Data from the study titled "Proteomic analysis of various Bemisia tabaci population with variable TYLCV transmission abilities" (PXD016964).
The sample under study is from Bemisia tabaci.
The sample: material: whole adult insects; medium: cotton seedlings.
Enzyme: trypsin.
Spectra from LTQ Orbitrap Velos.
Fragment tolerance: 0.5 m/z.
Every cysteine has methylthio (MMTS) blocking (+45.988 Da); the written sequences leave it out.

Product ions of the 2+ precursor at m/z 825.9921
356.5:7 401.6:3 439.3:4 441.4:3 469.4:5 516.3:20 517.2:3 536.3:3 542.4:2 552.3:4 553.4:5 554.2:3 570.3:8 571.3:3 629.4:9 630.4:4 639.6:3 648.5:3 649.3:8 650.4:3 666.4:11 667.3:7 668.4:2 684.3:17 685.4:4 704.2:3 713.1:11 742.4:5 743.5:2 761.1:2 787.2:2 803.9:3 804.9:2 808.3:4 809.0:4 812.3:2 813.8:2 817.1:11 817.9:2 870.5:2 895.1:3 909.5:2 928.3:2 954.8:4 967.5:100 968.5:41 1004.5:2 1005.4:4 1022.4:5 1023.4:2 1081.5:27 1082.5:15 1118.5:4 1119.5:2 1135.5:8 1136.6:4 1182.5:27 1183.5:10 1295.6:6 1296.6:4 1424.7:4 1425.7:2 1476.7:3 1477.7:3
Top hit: LIEITNPQLIDLIR
Probability: 99%
Elemental formula: C75H131N19O22
Calculated monoisotopic mass: 1649.9716 Da
Matched intensity: 82%
Source protein: Lon protease homolog, mitochondrial (BEMITA_LOCUS774, A0A9P0EYG1)
Order taken from the database: D11-I13
Peak identities: 469.4 [b(4)], 516.3 [y(4)], 517.2 [y(4) isotope], 542.4 [a(5)], 552.3 [b(5)-H2O], 570.3 [b(5)], 571.3 [b(5) isotope], 629.4 [y(5)], 630.4 [y(5) isotope], 648.5 [y(11)++], 666.4 [b(6)-H2O], 684.3 [b(6)], 685.4 [b(6) isotope], 713.1 [y(12)++], 742.4 [y(6)], 743.5 [y(6) isotope], 817.1 [p-H2O++], 870.5 [y(7)], 909.5 [b(8)], 967.5 [y(8)], 968.5 [y(8) isotope], 1004.5 [b(9)-H2O], 1005.4 [b(9)-NH3], 1022.4 [b(9)], 1023.4 [b(9) isotope], 1081.5 [y(9)], 1082.5 [y(9) isotope], 1118.5 [b(10)-NH3], 1119.5 [b(10)-NH3 isotope], 1135.5 [b(10)], 1136.6 [b(10) isotope], 1182.5 [y(10)], 1183.5 [y(10) isotope], 1295.6 [y(11)], 1296.6 [y(11) isotope], 1424.7 [y(12)], 1425.7 [y(12) isotope], 1476.7 [b(13)], 1477.7 [b(13) isotope]